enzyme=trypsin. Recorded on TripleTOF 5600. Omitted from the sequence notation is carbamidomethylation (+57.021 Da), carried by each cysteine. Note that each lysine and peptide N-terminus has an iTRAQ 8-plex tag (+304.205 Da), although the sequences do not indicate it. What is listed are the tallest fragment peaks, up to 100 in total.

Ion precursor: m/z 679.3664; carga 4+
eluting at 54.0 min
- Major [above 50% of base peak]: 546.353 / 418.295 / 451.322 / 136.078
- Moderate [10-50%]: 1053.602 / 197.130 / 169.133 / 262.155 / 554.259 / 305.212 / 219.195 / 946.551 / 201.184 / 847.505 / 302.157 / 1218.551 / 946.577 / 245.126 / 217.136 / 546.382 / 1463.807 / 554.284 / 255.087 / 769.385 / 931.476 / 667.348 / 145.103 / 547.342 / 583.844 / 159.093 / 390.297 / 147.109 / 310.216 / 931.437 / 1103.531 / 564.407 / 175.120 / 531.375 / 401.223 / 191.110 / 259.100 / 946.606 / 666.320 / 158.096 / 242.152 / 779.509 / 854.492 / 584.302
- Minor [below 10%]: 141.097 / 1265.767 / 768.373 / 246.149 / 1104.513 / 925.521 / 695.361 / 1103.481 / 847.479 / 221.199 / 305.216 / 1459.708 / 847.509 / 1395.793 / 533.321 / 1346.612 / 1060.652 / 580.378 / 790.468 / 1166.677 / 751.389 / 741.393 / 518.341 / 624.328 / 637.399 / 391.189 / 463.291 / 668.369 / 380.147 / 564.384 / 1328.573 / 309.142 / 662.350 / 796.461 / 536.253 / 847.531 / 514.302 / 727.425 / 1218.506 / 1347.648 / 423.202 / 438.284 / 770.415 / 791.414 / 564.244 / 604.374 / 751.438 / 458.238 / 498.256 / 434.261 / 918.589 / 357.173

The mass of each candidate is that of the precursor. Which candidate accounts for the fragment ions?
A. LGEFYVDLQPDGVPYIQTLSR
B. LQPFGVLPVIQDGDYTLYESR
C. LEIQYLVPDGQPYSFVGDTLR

Candidate B.

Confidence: secure
Ion assignments: 175.120 is y1+, 262.155 is y2+, 391.189 is y3+, 554.259 is y4+, 667.348 is y5+, 931.437 is y7+, 1103.481 is y9+, 1218.506 is y10+, 1346.612 is y11+, 418.295 is b1+, 546.353 is b2+, 790.468 is b4+, 847.505 is b5+, 946.577 is b6+, 158.096 is y1-NH3+, 245.126 is y2-NH3+, 536.253 is y4-H2O+, 1328.573 is y11-H2O+, 390.297 is a1+, 380.147 is int DYT, 514.302 is int PFGVL, 136.078 is immonium Y, 305.212 is whole tag